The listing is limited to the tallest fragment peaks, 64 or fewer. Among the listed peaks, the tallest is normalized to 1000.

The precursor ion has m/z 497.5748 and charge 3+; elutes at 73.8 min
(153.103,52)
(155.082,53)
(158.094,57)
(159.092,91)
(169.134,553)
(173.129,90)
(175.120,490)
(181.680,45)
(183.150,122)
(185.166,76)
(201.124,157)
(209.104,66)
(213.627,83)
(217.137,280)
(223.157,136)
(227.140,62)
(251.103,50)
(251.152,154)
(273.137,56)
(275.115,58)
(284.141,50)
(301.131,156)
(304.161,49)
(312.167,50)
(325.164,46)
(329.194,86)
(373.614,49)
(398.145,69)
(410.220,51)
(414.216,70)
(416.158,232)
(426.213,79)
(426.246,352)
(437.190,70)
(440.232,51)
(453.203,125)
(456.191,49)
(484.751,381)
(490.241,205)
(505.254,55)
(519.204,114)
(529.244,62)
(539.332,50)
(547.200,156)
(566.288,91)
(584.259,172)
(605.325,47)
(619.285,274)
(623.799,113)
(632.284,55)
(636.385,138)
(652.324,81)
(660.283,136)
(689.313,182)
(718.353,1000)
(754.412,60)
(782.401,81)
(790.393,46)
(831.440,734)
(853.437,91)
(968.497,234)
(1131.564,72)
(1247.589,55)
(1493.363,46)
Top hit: LMDYHIVEWER
Match confidence: 99%
Could also be: none
Elemental formula: C68H99N17O19S
Calculated mass: 1489.7024 Da
Precursor error: +0.1 ppm
Protein: CRAL-TRIO domain-containing protein (CHLRE_17g703200v5, A0A2K3CP26)
Protein's organism: Chlamydomonas reinhardtii
Precursor neutral mass: 1489.703 Da
Ions assigned: 718.353 -> y(5), 831.440 -> y(6), 175.120 -> y(1), 484.751 -> y(7)^2, 217.137 -> a(2), 619.285 -> y(4), 968.497 -> y(7), 416.158 -> internal-DYH, 490.241 -> y(3), 689.313 -> y(10)^2, 547.200 -> internal-MDYH, 301.131 -> internal-YH, 251.152 -> internal-HI, 223.157 -> internal-HI-CO, 660.283 -> b(5), 623.799 -> y(9)^2, 566.288 -> y(8)^2, 159.092 -> Imm-W, 1131.564 -> y(8), 414.216 -> internal-YHI, 529.244 -> internal-DYHI, 158.094 -> y(1)-NH3, 273.137 -> internal-YH-CO, 632.284 -> a(5), 304.161 -> y(2)

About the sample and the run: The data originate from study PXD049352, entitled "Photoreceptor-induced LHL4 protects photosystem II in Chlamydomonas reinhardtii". Sampled organism(s): Chlamydomonas reinhardtii. The peptides result from digestion with trypsin. The peptides were measured on Orbitrap Exploris 480.